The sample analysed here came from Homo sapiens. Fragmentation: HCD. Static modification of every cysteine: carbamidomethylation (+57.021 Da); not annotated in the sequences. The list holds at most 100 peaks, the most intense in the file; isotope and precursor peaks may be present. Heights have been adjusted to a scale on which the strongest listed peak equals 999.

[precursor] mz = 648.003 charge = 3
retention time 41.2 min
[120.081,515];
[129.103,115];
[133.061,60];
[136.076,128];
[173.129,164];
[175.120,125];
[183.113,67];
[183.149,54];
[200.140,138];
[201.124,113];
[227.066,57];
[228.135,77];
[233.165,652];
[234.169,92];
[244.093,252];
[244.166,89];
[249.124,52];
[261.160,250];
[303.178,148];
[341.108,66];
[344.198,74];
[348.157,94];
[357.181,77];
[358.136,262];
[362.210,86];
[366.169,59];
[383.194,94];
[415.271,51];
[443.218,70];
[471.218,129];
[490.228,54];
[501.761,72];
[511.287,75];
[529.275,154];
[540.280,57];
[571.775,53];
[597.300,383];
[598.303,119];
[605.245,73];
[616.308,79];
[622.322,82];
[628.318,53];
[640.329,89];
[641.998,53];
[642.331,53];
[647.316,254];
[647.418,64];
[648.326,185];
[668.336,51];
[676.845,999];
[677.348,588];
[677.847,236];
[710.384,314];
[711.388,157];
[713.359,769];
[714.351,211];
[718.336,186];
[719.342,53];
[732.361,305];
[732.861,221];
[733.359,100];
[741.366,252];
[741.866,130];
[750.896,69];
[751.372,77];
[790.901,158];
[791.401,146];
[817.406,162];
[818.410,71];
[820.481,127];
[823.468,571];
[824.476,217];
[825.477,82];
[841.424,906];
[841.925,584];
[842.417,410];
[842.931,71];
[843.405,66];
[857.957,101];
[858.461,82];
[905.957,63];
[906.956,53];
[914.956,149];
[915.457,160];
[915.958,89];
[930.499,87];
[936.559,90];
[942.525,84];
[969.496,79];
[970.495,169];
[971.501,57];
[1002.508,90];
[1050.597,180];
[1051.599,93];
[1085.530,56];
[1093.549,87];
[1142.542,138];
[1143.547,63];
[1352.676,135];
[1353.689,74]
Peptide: LFTVEPLGDKEPSPEQR
Estimated confidence: 0.99
Mods: none | Chemical formula: C86H136N22O29 | Intensity explained: 58% | Bond coverage: 14 of 16 | From protein: Protein fuzzy homolog (FUZ, Q9BT04) | Protein positions: 310-326 | Species: Homo sapiens | Observed mass: 1940.987 Da
Fragment annotation: y12²⁺ (676.85) | y15²⁺ (841.42) | y6 (713.36) | a2 (233.17) | y12²⁺ isotope (677.35) | y15²⁺ isotope (841.93) | immonium F (120.08) | y13-H2O²⁺ (732.36) | y13²⁺ (741.37) | b2 (261.16) | y12²⁺ 2nd isotope (677.85) | y13-H2O²⁺ isotope (732.86) | y8 (970.50) | internal TV-CO (173.13) | y16²⁺ isotope (915.46) | y14²⁺ (790.90) | y4 (529.28) | y16²⁺ (914.96) | y2 (303.18) | y14²⁺ isotope (791.40) | y10 (1142.54) | y12 (1352.68) | y13²⁺ isotope (741.87) | y1 (175.12) | internal TV (201.12) | y13-H2O²⁺ 2nd isotope (733.36) | internal PLGD (383.19) | a2 isotope (234.17) | y16²⁺ 2nd isotope (915.96) | internal PLGDKE (640.33) | b3 (362.21) | y5 (616.31) | y6²⁺ (357.18) | internal PLGDK (511.29) | y12 isotope (1353.69) | b3-H2O (344.20) | internal TV-H2O (183.11) | y16-H2O²⁺ (905.96) | y10 isotope (1143.55) | parent²⁺ (971.50) | y9 (1085.53) | parent-H2O³⁺ isotope (642.33) | y10²⁺ (571.78) | y11²⁺ (628.32) | parent-H2O³⁺ (642.00) | internal FT (249.12) | y12-NH3²⁺ (668.34)